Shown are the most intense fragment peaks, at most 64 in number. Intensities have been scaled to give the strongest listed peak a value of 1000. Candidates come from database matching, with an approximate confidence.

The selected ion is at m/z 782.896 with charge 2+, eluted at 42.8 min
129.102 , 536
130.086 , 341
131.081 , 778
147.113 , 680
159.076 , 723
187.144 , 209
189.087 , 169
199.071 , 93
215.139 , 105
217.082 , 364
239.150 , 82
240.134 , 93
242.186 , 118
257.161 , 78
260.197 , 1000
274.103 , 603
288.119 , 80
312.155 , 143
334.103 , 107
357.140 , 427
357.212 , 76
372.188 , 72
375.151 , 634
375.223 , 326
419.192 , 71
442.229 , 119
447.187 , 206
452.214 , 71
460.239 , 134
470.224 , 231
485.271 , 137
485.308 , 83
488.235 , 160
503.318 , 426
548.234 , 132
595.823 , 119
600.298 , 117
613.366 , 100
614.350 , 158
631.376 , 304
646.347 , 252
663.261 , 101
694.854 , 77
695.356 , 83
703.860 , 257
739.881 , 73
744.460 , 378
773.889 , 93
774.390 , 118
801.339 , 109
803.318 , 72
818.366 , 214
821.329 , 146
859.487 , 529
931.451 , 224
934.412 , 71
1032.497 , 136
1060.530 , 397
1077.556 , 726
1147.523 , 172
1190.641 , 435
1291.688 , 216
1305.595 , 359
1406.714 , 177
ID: SADTLW[+31.9898]DIQKDLK [strong, 90%]
Modified residues: dioxidation on W6
Molecular formula: C68H109N17O25
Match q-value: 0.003
Source protein: L-lactate dehydrogenase B chain (LDHB, P07195)
Neutral mass: 1563.777 Da
Residues whose order the peaks leave open: S1-A2
Peak annotations: {"y1-H2O": 129.102, "y1-NH3": 130.086, "a2": 131.081, "y1": 147.113, "b2": 159.076, "int. TL-CO": 187.144, "int. DT-CO": 189.087, "int. DT-H2O": 199.071, "int. TL": 215.139, "int. DT": 217.082, "y2-H2O": 242.186, "int. QK": 257.161, "y2": 260.197, "b3": 274.103, "int. ADT": 288.119, "int. W[+31.9898]D": 334.103, "b4-H2O": 357.140, "y3-H2O": 357.212, "int. QKD": 372.188, "b4": 375.151, "y3": 375.223, "int. LW[+31.9898]D": 447.187, "a5": 460.239, "b5-H2O": 470.224, "int. DIQK": 485.271, "y4-H2O": 485.308, "b5": 488.235, "y4": 503.318, "int. DTLW[+31.9898]": 548.234, "y9^2": 595.823, "y5-H2O": 613.366, "y5-NH3": 614.350, "y5": 631.376, "y10^2": 646.347, "y11-H2O^2": 694.854, "y11-H2O^2 isotope": 695.356, "y11^2": 703.860, "y6": 744.460, "precursor-H2O^2": 773.889, "precursor-H2O^2 isotope": 774.390, "b7-H2O": 803.318, "b7": 821.329, "y7": 859.487, "b8": 934.412, "y8-NH3": 1060.530, "y8": 1077.556, "y9": 1190.641, "y10": 1291.688, "b11": 1305.595, "y11": 1406.714}

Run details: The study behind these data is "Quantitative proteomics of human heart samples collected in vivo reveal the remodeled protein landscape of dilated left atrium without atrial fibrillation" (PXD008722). The material is from Homo sapiens. The proteins had been digested by trypsin. Instrument = Q Exactive; fragmentation = HCD.